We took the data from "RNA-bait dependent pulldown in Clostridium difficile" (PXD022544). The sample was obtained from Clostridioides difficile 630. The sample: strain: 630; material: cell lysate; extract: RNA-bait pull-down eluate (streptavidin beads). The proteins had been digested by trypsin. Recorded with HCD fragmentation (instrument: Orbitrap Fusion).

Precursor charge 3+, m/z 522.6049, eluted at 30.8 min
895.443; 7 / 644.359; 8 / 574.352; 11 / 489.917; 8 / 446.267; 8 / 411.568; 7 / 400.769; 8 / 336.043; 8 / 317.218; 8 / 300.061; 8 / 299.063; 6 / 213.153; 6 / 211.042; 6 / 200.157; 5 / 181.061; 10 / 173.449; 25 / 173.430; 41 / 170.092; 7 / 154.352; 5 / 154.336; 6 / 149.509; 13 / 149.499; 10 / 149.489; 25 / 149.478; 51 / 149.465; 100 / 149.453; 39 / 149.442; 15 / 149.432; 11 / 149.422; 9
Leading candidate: NM[Oxidation]QNFDLLKELGK (confidence 90%)
PTMs: oxidation on M2; Elemental formula: C68H112N18O22S; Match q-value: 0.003; From protein: 3-deoxy-D-arabino-heptulosonate 7-phosphate synthase (aroF1, Q187E1); Location: 187-199; Neutral mass: 1564.793 Da; Order not fixed by the main ion series: N1-D6, L11-K13
Assigned peaks:
y(5): 574.352
y(3): 317.218
y(7)^2: 400.769
y(4): 446.267
y(11)-NH3^2: 644.359